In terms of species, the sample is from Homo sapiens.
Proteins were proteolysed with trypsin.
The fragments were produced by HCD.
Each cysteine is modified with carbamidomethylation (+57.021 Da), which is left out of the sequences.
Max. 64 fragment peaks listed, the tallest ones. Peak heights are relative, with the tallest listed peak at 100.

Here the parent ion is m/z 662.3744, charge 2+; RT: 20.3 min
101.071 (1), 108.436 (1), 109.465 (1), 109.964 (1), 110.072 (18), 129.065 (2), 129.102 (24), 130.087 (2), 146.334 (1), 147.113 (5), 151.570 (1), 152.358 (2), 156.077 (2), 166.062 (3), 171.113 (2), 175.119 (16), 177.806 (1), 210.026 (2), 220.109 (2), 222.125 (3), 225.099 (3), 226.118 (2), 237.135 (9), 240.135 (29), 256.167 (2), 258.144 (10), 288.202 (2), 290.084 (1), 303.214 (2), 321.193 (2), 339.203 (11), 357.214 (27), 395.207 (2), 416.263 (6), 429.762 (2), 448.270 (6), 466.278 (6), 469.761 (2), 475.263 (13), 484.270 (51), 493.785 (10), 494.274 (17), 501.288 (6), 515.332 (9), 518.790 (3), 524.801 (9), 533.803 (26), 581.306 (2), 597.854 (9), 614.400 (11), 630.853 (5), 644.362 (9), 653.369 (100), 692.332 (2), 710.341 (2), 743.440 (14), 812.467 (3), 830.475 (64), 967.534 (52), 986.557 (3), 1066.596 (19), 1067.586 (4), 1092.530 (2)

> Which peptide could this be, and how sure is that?
EKVHSEVVQIR
Assignment confidence: 99%

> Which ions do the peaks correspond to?
175.12 = y1, 288.20 = y2, 416.26 = y3, 515.33 = y4, 614.40 = y5, 743.44 = y6, 830.48 = y7, 967.53 = y8, 484.27 = y8²⁺, 1066.60 = y9, 533.80 = y9²⁺, 597.85 = y10²⁺, 258.14 = b2, 357.21 = b3, 494.27 = b4, 581.31 = b5, 812.47 = y7-H2O, 475.26 = y8-H2O²⁺, 524.80 = y9-H2O²⁺, 240.14 = b2-H2O, 339.20 = b3-H2O, 692.33 = b6-H2O, 466.28 = a4, 653.37 = prec-H2O²⁺, 225.10 = internal HS, 237.14 = internal VH, 101.07 = imm Q, 110.07 = imm H

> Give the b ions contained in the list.
b2, b3, b4 and b5.